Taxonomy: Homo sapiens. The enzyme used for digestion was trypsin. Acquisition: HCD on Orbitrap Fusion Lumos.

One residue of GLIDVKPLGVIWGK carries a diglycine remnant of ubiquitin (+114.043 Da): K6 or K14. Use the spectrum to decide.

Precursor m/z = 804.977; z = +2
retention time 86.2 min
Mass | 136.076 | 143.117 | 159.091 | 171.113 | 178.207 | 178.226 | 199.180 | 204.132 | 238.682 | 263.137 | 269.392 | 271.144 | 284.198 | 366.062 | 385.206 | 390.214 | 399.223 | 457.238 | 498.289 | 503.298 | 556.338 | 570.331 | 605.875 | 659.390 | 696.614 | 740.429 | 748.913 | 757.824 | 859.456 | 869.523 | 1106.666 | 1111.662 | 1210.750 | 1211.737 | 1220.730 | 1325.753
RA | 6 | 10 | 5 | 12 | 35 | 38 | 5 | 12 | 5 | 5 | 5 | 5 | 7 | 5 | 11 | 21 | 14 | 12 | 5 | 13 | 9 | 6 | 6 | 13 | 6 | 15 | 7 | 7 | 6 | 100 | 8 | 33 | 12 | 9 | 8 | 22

A fit to y(3) at 390.214, b(6) at 740.429 and y(8) at 869.523 is obtained with K6 and not with K14. GLIDVK(gg)PLGVIWGK, modified at K6.

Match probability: 0.99
Fragment matches:
mz,ion
204.13,y(2)
390.21,y(3)
503.30,y(4)
659.39,y(6)
869.52,y(8)
1111.66,y(9)
556.34,y(9)(2+)
1210.75,y(10)
605.88,y(10)(2+)
1325.75,y(11)
171.11,b(2)
284.20,b(3)
399.22,b(4)
498.29,b(5)
740.43,b(6)
1106.67,b(10)
143.12,a(2)
457.24,internal DVK(gg)
159.09,immonium W